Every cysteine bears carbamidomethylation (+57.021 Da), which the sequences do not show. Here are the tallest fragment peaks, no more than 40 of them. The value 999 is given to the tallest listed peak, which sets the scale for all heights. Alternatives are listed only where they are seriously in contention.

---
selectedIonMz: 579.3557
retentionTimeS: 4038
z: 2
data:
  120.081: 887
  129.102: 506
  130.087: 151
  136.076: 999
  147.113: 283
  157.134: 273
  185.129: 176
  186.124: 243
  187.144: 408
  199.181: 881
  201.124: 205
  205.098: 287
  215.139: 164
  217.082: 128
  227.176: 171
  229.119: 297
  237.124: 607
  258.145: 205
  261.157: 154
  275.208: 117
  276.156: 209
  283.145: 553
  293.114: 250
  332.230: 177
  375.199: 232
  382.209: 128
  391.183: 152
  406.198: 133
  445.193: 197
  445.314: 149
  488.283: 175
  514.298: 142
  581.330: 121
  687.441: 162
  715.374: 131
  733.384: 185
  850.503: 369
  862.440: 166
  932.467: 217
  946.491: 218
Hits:
  FGAPVNAILKK (confidence 90%)
Calculated monoisotopic mass: 1156.6968 Da
Intensity explained: 20%
Bonds covered: 3 of 10
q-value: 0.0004
From protein: Metallo-beta-lactamase domain protein (fprA, D5RFV7)
Species: Fusobacterium nucleatum
Measured neutral mass: 1156.697 Da
Order not fixed by the main ion series: F1-G2, A3-L9
Fragment assignments:
- imm. F, 120.08
- y1-H2O, 129.10
- b2, 205.10
- y1, 147.11
- y1-NH3, 130.09
- y2, 275.21

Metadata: Sample origin: Fusobacterium nucleatum subsp. nucleatum ATCC 23726. Sample conditions: strain: ATCC 23726; material: cells; genome: NZ_CP028109.1. Enzyme: trypsin. The instrument in this experiment was Orbitrap Fusion; ions were fragmented by HCD.